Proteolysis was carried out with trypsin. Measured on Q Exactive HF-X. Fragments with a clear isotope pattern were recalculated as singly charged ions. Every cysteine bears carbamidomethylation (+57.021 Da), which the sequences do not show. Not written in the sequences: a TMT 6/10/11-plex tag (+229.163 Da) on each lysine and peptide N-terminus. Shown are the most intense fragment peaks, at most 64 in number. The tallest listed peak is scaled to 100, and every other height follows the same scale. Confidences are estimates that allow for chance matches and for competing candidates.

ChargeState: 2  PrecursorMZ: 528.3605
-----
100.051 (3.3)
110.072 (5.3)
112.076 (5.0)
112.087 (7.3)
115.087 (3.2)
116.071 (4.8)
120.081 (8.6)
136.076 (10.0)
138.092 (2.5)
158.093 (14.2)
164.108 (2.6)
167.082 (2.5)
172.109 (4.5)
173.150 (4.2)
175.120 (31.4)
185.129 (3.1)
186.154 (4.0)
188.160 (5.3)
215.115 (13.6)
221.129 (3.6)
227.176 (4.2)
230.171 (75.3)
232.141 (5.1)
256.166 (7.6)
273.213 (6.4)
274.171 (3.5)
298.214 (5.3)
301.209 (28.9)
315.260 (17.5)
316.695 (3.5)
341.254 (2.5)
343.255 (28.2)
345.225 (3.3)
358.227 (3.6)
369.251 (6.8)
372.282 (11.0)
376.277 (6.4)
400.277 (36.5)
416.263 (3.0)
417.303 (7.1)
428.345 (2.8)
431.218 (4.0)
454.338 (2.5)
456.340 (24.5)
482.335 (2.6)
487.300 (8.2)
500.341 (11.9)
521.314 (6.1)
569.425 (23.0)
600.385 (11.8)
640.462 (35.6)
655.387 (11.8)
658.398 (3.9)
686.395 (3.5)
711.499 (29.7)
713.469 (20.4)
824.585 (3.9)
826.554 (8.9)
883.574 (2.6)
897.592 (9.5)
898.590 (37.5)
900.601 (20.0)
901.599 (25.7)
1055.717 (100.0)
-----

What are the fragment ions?
112.087	immonium R-NH3
158.093	y1-NH3
175.120	y1
215.115	y2-NH3
230.171	cleaved tag
232.141	y2
256.166	int(LAA)
298.214	int(LLA)
315.260	a1
343.255	b1
345.225	y3
369.251	int(LLAA)
416.263	y4
428.345	a2
456.340	b2
487.300	y5
569.425	b3
600.385	y6
640.462	b4
711.499	b5
713.469	y7
824.585	b6
1055.717	prec

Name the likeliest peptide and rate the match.
  LLLAALGR [near certain, 99%]

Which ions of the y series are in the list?
y1, y2, y3, y4, y5, y6 and y7.